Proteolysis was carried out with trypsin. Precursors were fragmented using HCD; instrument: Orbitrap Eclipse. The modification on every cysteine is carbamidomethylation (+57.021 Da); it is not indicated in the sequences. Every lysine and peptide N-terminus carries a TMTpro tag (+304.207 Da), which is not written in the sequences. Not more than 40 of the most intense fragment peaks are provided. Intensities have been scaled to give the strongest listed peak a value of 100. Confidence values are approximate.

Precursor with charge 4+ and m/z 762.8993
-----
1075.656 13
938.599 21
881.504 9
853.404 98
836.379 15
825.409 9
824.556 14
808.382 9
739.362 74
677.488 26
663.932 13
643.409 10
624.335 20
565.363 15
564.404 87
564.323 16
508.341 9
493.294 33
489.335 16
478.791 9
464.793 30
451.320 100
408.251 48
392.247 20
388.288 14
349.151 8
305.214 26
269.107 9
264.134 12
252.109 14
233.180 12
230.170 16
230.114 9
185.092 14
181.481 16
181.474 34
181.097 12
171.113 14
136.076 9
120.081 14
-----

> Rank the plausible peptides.
STMDNPTTTQYANLMHNFILK
Estimated probability: 0.99

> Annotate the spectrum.
451.320,y1
564.404,y2
677.488,y3
824.556,y4
938.599,y5
1075.656,y6
392.247,b1
493.294,b2
624.335,b3
739.362,b4
853.404,b5
836.379,b5-NH3
825.409,a5
230.114,internal TQ
252.109,internal HN
269.107,internal MH
349.151,internal YAN
120.081,imm(F)
136.076,imm(Y)
305.214,tag ion

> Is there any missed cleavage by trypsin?
Count: 0.